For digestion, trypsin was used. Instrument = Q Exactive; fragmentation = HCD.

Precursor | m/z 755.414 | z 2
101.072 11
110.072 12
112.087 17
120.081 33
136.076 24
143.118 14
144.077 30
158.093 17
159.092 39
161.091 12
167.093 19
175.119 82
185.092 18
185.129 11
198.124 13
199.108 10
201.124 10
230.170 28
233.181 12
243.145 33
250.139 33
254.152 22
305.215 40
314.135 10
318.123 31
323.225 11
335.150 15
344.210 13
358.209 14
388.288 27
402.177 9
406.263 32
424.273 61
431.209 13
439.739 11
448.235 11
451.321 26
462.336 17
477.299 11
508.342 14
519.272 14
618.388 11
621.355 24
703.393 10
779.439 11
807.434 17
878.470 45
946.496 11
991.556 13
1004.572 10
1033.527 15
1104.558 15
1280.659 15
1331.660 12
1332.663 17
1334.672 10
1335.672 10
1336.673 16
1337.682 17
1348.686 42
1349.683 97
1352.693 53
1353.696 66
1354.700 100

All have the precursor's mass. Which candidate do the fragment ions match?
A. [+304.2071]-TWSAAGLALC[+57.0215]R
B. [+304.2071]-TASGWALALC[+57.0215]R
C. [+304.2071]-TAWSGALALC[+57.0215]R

Chosen: B ([+304.2071]-TASGWALALC[+57.0215]R). Number of matched b and y ions: 8 for A, 14 for B and 12 for C.

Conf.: near certain
Fragment assignments: 112.09 -> immonium R-NH3, 158.09 -> y1-NH3+, 159.09 -> immonium W, 175.12 -> y1+, 305.22 -> tag ion, 318.12 -> y2-NH3+, 335.15 -> y2+, 402.18 -> ASGW internal, 406.26 -> b1+, 431.21 -> y3-NH3+, 448.24 -> y3+, 477.30 -> b2+, 519.27 -> y4+, 621.36 -> b4+, 703.39 -> y6+, 779.44 -> a5+, 807.43 -> b5+, 878.47 -> b6+, 946.50 -> y8+, 991.56 -> b7+, 1033.53 -> y9+, 1104.56 -> y10+